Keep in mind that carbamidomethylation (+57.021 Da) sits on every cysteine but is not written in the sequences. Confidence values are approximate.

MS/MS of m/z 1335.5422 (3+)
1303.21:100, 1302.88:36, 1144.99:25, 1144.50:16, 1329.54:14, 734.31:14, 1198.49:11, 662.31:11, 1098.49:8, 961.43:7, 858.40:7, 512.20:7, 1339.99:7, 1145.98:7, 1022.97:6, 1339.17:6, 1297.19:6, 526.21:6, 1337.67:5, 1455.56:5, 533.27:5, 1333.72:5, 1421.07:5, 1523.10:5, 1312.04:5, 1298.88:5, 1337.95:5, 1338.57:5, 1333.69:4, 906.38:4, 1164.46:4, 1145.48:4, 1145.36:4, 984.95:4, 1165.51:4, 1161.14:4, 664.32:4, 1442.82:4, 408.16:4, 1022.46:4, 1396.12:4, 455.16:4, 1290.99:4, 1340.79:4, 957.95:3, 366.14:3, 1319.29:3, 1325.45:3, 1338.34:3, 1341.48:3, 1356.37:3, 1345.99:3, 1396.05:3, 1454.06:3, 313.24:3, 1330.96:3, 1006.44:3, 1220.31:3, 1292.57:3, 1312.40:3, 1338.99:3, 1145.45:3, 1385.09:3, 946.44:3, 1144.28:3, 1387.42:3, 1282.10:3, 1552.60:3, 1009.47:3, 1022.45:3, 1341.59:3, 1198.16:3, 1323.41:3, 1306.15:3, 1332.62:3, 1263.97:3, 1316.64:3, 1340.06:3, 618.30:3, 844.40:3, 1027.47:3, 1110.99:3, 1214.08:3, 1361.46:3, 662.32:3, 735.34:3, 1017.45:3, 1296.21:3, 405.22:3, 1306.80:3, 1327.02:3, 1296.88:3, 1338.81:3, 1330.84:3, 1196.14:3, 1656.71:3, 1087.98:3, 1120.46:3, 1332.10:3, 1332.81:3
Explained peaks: 533.27 is y5; 662.31 is y6; 906.38 is y8; 1164.46 is y10; 1290.99 is y22(2+); 1454.06 is y26(2+); 526.21 is b5; 734.31 is b7; 961.43 is b9; 1098.49 is b10; 858.40 is b17(2+); 957.95 is b19(2+); 1022.46 is b20(2+); 1144.50 is b22(2+); 1421.07 is b26(2+); 1345.99 is y24-H2O(2+); 1302.88 is p-H3PO4(3+); 1329.54 is p-H2O(3+); 1022.97 is b20(2+) 13C; 1144.99 is b22(2+) 13C; 1303.21 is p-H3PO4(3+) 13C
First choice: [Gln->pyro-Glu]-QGEDLAHVQHPTGAGPHAQEEDS[Phospho]QEEEEEDEEAASR (good)
Mods: cyclisation to pyroglutamate on the N-terminus and phosphorylation on S23
Formula: C158H235N48O73P
Monoisotopic mass: 4003.5890 Da
Intensity explained: 50%
Bond coverage: 13 of 35
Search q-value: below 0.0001
Species: Homo sapiens
Residues the ladder does not order: Q1-L5, A6-H7, V8-Q9, P11-A14, G15-H17, A18-Q19, E21-D22, S23-E26, E29-D30, E32-R36

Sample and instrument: Sample from Homo sapiens. Digested with trypsin. Mass spectrometer: autoflex.